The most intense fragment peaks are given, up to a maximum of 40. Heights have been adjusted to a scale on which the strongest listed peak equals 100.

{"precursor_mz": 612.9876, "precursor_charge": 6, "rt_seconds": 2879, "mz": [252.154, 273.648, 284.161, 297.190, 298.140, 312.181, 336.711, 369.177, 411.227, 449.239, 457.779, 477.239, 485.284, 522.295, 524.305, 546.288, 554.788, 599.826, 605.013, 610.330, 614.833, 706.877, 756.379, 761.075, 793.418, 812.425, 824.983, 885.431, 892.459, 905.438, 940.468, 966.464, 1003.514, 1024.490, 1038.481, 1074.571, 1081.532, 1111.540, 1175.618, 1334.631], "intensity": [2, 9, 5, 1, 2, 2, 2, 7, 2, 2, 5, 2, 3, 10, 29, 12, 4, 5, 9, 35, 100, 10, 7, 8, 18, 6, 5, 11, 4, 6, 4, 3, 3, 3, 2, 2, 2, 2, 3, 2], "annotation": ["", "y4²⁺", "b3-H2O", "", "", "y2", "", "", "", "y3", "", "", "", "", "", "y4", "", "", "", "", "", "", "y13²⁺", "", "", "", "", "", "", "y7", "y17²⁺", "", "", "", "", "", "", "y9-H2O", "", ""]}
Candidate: STLTPTQRESIPAKSPVPGVDPVVSHSPFDPHHR
ID confidence: about even, 60%
Competing matches: -

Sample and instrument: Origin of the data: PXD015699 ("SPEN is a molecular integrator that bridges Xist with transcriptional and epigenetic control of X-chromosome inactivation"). Sample from Mus musculus. The study asks how the Xist-binding protein SPEN mediates gene silencing during X-chromosome loss of activity in mouse embryos and embryonic stem cells. Proteomics after GFP-trap pull-down from nuclear extracts was used to identify protein partners of SPEN's SPOC domain. enzyme=trypsin. Recorded with HCD fragmentation (instrument: Q Exactive HF-X).